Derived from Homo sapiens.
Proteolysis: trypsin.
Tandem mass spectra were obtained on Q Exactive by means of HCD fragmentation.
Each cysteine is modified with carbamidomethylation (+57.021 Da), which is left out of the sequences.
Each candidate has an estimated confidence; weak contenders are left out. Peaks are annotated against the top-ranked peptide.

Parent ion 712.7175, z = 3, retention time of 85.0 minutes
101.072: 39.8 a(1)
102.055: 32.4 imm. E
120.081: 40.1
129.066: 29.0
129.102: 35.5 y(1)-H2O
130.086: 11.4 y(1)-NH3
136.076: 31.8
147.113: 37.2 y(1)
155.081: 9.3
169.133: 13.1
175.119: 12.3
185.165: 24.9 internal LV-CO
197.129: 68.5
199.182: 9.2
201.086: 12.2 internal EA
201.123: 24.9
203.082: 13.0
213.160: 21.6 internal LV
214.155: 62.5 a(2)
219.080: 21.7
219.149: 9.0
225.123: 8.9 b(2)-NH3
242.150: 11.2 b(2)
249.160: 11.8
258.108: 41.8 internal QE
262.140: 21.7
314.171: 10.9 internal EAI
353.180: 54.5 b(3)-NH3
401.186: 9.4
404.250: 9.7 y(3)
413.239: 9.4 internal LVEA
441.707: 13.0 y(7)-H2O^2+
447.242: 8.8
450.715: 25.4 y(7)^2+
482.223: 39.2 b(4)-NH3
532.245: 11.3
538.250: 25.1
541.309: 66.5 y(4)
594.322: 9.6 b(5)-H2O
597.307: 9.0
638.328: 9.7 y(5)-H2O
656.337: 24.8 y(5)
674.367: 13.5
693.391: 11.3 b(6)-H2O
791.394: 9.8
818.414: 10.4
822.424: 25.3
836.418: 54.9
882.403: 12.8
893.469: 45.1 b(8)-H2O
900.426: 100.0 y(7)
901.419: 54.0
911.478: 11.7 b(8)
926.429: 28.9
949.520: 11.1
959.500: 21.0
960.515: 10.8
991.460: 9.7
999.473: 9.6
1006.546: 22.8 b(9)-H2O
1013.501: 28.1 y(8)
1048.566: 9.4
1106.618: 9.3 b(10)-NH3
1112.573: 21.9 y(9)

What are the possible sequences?
1. QIQELVEAIVLPM[Oxidation]N[Deamidated]HKEK (fairly confident, 95%)

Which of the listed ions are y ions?
y1, y3, y4, y5, y7, y8 and y9.

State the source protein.
26S proteasome regulatory subunit 6A (PSMC3, P17980), residues 194 to 211.